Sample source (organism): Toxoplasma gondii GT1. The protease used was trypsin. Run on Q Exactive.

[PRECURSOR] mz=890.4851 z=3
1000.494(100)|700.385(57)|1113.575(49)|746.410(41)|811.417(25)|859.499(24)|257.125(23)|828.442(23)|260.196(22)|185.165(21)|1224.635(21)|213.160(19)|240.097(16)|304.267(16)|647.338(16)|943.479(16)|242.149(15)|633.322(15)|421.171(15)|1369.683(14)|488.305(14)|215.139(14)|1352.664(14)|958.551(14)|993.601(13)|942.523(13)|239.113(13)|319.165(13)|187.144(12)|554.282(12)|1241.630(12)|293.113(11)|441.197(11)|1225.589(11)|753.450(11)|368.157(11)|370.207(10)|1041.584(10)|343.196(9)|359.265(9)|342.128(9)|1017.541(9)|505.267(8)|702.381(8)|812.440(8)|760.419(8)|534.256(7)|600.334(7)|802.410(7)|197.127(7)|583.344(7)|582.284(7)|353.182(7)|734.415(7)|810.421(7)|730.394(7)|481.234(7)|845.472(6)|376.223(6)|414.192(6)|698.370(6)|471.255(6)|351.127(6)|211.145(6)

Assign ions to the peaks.
1000.494: y9; 700.385: y6; 1113.575: y10; 746.410: b6; 811.417: y7-NH3; 859.499: b7; 257.125: internal-QQ; 828.442: y7; 260.196: y2; 185.165: a2; 213.160: b2; 943.479: y8; 242.149: internal-QL; 633.322: b5; 421.171: internal-YEQ; 1369.683: y12; 488.305: y4; 215.139: internal-TL; 1352.664: y12-NH3; 958.551: b8; 187.144: internal-TL-CO; 554.282: internal-PDEVL; 1241.630: y11; 293.113: internal-YE; 441.197: internal-PDEV; 370.207: internal-LQQ; 1041.584: b9-H2O; 343.196: internal-TLQ; 359.265: y3; 342.128: internal-PDE; 505.267: b4; 534.256: internal-YEQL; 197.127: internal-TL-H2O; 810.421: y7-H2O; 376.223: b3; 471.255: internal-TLQQ

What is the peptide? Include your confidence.
LVYEQLLVTLQQQLGDQPDEVLK (secure)

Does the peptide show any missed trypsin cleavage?
No missed cleavages.

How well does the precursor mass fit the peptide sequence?
The calculated m/z equals 890.4847; accordingly, the error equals +0.4 ppm.

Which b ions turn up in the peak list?
b2, b3, b4, b5, b6, b7 and b8.